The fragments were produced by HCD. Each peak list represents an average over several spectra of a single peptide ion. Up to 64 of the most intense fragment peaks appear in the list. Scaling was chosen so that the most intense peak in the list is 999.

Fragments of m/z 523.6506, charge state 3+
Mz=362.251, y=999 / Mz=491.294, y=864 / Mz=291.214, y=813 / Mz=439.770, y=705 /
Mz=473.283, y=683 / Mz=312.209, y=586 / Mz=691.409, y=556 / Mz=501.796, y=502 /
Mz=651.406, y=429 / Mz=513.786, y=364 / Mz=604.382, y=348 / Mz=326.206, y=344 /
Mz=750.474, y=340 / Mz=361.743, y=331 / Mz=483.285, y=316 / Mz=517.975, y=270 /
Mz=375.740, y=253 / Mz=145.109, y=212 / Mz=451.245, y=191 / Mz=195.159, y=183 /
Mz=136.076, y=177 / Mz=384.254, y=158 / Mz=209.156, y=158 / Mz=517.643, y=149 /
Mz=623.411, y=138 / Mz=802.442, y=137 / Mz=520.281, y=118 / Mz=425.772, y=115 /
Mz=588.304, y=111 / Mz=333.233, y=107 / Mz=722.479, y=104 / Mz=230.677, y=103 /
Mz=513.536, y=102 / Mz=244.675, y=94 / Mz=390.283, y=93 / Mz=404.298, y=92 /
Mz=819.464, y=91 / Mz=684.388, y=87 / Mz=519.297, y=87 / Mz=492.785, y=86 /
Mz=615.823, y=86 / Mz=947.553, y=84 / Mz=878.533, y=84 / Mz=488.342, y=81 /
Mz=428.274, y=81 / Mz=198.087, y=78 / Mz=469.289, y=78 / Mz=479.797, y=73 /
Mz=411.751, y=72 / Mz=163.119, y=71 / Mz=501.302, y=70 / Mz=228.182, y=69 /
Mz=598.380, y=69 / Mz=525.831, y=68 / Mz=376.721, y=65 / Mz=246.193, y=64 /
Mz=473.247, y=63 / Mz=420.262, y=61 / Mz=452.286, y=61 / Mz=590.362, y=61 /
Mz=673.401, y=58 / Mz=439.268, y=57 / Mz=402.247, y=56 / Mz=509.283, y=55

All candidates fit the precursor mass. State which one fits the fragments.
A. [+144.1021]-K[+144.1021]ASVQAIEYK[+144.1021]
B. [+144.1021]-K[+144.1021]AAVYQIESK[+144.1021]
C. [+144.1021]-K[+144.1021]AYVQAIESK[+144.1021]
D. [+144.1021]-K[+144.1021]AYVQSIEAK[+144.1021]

[+144.1021]-K[+144.1021]AYVQSIEAK[+144.1021] (D).

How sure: very strong
Annotation: immonium Y 136.076, cleaved tag 145.109, b1++ 209.156, b2++ 244.675, y1 291.214, b3++ 326.206, y2 362.251, b4++ 375.740, b5++ 439.770, y3-H2O 473.283, b6++ 483.285, b2 488.342, y3 491.294, precursor-H2O+++ 517.643, precursor-NH3+++ 517.975, y4 604.382, a3 623.411, b3 651.406, y5-H2O 673.401, y5 691.409, a4 722.479, b4 750.474, y6-NH3 802.442, y6 819.464, b5 878.533, b6-H2O 947.553